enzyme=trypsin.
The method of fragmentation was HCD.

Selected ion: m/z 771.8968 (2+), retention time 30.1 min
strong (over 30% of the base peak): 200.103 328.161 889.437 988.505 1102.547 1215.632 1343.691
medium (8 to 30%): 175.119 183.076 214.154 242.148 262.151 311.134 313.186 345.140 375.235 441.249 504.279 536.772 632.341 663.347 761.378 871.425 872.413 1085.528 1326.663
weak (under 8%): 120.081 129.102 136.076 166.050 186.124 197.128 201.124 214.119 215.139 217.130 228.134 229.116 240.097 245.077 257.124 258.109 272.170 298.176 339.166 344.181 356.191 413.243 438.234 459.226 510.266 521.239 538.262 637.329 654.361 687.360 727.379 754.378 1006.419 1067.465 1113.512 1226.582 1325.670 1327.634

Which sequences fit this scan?
AQQINVQEQEISR, very high

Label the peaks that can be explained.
{"175.119": "y1", "262.151": "y2", "375.235": "y3", "504.279": "y4", "632.341": "y5", "761.378": "y6", "889.437": "y7", "988.505": "y8", "1102.547": "y9", "1215.632": "y10", "1343.691": "y11", "200.103": "b2", "328.161": "b3", "441.249": "b4", "654.361": "b6", "871.425": "y7-H2O", "872.413": "y7-NH3", "1085.528": "y9-NH3", "1325.670": "y11-H2O", "1326.663": "y11-NH3", "663.347": "y11-H2O(2+)", "727.379": "y12-H2O(2+)", "183.076": "b2-NH3", "311.134": "b3-NH3", "538.262": "b5-NH3", "637.329": "b6-NH3", "186.124": "int(NV-CO)", "201.124": "int(IS)", "214.119": "int(NV)", "214.154": "int(QI-CO)", "228.134": "int(IN)", "240.097": "int(QE-H2O)", "242.148": "int(QI)", "257.124": "int(QQ)", "258.109": "int(QE)", "356.191": "int(QIN)"}

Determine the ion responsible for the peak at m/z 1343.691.
Identity of m/z 1343.691: y11 - the last 11 residues (QINVQEQEISR), charge 1+.

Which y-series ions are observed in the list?
y1, y2, y3, y4, y5, y6, y7, y8, y9, y10 and y11.

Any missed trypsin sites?
No missed sites.

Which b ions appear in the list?
b2, b3, b4 and b6.